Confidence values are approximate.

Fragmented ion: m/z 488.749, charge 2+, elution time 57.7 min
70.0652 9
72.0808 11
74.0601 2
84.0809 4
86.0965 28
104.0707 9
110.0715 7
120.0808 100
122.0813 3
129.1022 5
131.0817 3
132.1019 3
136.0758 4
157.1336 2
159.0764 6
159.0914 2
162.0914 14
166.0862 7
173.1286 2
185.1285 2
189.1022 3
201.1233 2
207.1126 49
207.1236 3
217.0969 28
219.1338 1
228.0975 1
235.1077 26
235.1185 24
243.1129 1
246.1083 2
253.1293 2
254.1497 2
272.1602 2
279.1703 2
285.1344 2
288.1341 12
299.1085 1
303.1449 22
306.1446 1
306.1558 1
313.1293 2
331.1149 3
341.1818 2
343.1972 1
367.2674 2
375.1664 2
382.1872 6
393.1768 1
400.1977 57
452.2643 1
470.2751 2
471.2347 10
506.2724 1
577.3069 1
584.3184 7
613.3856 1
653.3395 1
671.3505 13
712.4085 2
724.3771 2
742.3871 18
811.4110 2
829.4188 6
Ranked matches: {"FSASLAPHF": 0.99}
Modified residues: none
Intensity explained: 85%
Cleavages seen: 8 of 8
Organism: Homo sapiens
Measured neutral mass: 975.483 Da
Order not fixed by the main ion series: none
Ions assigned: 120.08 (imm(F)), 400.20 (y3), 207.11 (a2), 217.10 (b2-18), 86.10 (imm(L/I)), 235.11 (b2), 235.12 (int. PH), 303.14 (y2), 742.39 (y7), 671.35 (y6), 288.13 (b3-18), 471.23 (y4), 70.07 (imm(P)), 584.32 (y5), 166.09 (y1), 110.07 (imm(H)), 159.08 (int. SA), 829.42 (y8), 382.19 (y3-18), 131.08 (int. SA-28), 207.12 (int. PH-28), 724.38 (y7-18), 811.41 (b8), 375.17 (b4-18), 254.15 (int. ASL-18), 201.12 (int. SL), 285.13 (y2-18), 185.13 (int. LA), 157.13 (int. LA-28), 272.16 (int. ASL), 246.11 (int. SAS), 173.13 (int. SL-28), 306.16 (int. APH), 228.10 (int. SAS-18), 393.18 (b4), 306.14 (b3), 343.20 (int. ASLA), 653.34 (y6-18)

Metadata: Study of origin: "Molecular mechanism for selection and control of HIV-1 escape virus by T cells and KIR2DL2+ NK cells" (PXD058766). Organisms in this study: Homo sapiens and Human immunodeficiency virus 1. Sample conditions: strain: CD4.221-C*12:02; material: B lymphoblastoid cells; treatment: HIV-1 NL4-3 PolV472A infection; genotype: virus Pol V472A mutant; time: 3 days post infection; extract: HLA class I peptides (W6/32 immunoprecipitation); fraction: odd fraction pool. The peptides were analyzed without enzymatic digestion. These spectra were measured on Q Exactive HF.